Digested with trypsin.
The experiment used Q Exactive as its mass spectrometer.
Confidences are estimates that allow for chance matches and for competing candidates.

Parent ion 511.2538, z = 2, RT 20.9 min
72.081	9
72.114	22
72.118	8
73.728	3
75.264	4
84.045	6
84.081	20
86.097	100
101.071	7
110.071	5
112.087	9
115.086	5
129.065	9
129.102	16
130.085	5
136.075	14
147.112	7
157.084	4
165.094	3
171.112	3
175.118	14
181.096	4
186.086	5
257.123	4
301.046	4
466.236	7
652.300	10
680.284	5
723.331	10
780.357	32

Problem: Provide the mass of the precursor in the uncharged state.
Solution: The m/z less the proton mass (1.00728), all multiplied by 2, is 1020.493 Da.

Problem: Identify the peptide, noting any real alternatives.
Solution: GAIGAGEYQR (high)

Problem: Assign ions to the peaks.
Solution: y1 (175.118), y3 (466.236), y5 (652.300), y6 (723.331), y7 (780.357), b2 (129.065), a2 (101.071), int(IG) (171.112), int(GAG) (186.086), E-H2O immonium (84.045), L/I immonium (86.097), R-NH3 immonium (112.087), Y immonium (136.075)

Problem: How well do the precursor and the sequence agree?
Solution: The theoretical m/z is 511.2567, which gives an error of -5.7 ppm.